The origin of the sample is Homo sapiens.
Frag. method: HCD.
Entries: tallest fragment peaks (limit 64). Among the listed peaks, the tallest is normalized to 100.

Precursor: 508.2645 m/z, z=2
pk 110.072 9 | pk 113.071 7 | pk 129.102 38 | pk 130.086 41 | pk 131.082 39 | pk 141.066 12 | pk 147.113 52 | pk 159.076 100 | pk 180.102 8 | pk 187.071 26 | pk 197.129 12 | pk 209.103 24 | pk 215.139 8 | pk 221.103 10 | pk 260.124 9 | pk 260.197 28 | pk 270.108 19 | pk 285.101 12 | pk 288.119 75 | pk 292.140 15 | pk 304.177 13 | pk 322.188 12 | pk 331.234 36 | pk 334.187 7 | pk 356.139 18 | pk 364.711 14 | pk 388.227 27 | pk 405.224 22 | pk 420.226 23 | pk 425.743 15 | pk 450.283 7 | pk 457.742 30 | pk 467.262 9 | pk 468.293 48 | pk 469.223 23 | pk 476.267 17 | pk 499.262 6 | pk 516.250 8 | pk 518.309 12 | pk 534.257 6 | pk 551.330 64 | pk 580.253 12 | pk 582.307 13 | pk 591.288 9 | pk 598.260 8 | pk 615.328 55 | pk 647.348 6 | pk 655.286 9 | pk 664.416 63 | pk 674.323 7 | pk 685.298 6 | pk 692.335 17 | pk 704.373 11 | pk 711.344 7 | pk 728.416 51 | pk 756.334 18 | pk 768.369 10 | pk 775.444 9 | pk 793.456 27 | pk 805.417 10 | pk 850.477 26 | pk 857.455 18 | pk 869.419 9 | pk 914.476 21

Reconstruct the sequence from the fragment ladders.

Precursor m/z 508.2645 at 2+ works out to 1014.514 Da neutral mass.

y fragments, read from the C-terminus, starting with one water and one proton (19.018):
y1 147.113: +128.095 = K
y2 260.197: +113.084 = L/I
y3 331.234: +71.037 = A
y4 468.293: +137.059 = H
y5 615.328: +147.035 = M(+15.99)
y6 728.416: +113.088 = L/I
y7 857.455: +129.039 = E
y8 914.476: +57.021 = G
Going from the last y ion to the whole peptide (MH+): 101.05 = T

b ladder from the N-terminus, baseline proton = 1.007:
b2 159.076: +158.069 = a gap consistent with A + S, or G + T
b3 288.119: +129.043 = E
b(n) 685.298: +397.179 = a gap of unknown composition
b(n) 756.334: +71.036 = A
b(n) 869.419: +113.085 = L/I
Remaining mass between the last b ion and MH+ - H2O: 128.09 = K

The spectrum is assigned to TGEIM(+15.99)HALK, calculated mass 1014.517 Da. Telling L from I takes more than these masses.

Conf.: secure
Fragment ions: 110.072 -> imm H | 129.102 -> y1-H2O | 130.086 -> y1-NH3 | 131.082 -> a2 | 141.066 -> b2-H2O | 147.113 -> y1 | 159.076 -> b2 | 187.071 -> internal GE | 209.103 -> internal HA | 260.124 -> a3 | 260.197 -> y2 | 270.108 -> b3-H2O | 285.101 -> internal M(+15.99)H | 288.119 -> b3 | 322.188 -> internal HAL | 331.234 -> y3 | 356.139 -> internal M(+15.99)HA | 364.711 -> y6^2+ | 420.226 -> y7-H2O^2+ | 425.743 -> y8-CH4SO^2+ | 450.283 -> y4-H2O | 457.742 -> y8^2+ | 468.293 -> y4 | 469.223 -> internal IM(+15.99)HA | 476.267 -> p-CH4SO^2+ | 499.262 -> p-H2O^2+ | 551.330 -> y5-CH4SO | 615.328 -> y5 | 664.416 -> y6-CH4SO | 685.298 -> b6 | 692.335 -> b7-CH4SO | 728.416 -> y6 | 756.334 -> b7 | 793.456 -> y7-CH4SO | 805.417 -> b8-CH4SO | 850.477 -> y8-CH4SO | 857.455 -> y7 | 869.419 -> b8 | 914.476 -> y8